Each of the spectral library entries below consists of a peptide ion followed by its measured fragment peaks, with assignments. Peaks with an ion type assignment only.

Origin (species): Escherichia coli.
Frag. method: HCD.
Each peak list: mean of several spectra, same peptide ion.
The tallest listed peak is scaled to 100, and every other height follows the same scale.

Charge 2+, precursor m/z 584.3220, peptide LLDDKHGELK
84.045 5 E-H2O immonium
84.081 34 K-NH3 immonium
86.097 100 L/I immonium
110.071 13 H immonium
129.102 63 y1-H2O
130.086 18 y1-NH3
147.113 34 y1
195.088 10 internal HG
199.180 80 a2
227.175 18 b2
243.134 4 internal EL
244.128 5 internal DK
260.198 20 y2
359.156 9 internal DDK
446.260 13 y4
471.236 12 y8(2+)
527.780 12 y9(2+)
567.320 10 b5-H2O
711.408 11 y6
826.442 8 y7
908.443 9 b8
941.466 24 y8
How sure: 0.99